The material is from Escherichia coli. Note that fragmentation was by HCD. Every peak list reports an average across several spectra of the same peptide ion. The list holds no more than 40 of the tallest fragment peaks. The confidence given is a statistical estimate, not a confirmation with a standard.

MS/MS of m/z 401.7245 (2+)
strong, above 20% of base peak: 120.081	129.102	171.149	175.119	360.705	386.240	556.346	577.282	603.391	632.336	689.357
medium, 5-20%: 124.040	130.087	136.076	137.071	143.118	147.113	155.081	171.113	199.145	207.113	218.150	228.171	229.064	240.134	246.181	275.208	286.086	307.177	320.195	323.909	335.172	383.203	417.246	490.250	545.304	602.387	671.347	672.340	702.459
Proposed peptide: IGSQLER
Probability correct: 99%
Modifications: none
Chemical formula: C33H59N11O12
Calculated mass: 801.4345 Da
Matched intensity: 31%
Organism: Escherichia coli
Identified fragments:
y1	175.119
y3	417.246
y4	545.304
y5	632.336
y6	689.357
b2	171.113
y6-H2O	671.347
b3-H2O	240.134
a2	143.118
y6-H2O isotope	672.340